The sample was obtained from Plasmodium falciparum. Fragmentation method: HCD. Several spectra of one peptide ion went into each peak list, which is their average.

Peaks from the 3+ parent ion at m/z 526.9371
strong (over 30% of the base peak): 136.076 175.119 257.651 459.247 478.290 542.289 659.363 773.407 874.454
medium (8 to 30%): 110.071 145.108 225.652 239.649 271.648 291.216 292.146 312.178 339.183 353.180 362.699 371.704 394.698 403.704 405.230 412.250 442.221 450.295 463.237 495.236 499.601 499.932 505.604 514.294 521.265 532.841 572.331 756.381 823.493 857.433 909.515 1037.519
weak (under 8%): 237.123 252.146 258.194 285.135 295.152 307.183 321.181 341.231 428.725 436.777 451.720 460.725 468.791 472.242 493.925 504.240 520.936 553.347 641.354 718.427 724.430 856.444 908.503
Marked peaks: 136.076: immonium Y, 459.247: y(3), 773.407: y(6), 542.289: b(3), 175.119: y(1), 659.363: y(5), 874.454: y(7), 478.290: b(3)-CH4SO, 572.331: y(4), 271.648: b(3)++, 514.294: a(3), 110.071: immonium H, 312.178: y(2), 353.180: b(4)++, 405.230: b(2), 403.704: b(5)++, 495.236: b(7)-H2O++, 857.433: y(7)-NH3, 394.698: b(5)-H2O++, 756.381: y(6)-NH3, 505.604: precursor-CH4SO+++, 1037.519: y(8), 521.265: precursor-NH3+++, 145.108: tag ion, 292.146: b(1), 442.221: y(3)-NH3, 460.725: b(6)++, 285.135: int. FH, 295.152: y(2)-NH3, 341.231: b(2)-CH4SO, 321.181: y(5)-H2O++, 504.240: b(7)++, 451.720: b(6)-H2O++, 641.354: y(5)-H2O, 428.725: y(7)-H2O++, 856.444: y(7)-H2O, 520.936: precursor-H2O+++
What it could be:
  (itraq4)-M(ox)LHYTNSIFHR - high
PTMs: an iTRAQ 4-plex tag on the N-terminus and oxidation on M1
Elemental formula: C68[13C]3H107N20[15N]O18S
Calculated monoisotopic mass: 1577.7895 Da
Matched intensity: 71%
Bond coverage: 10 of 10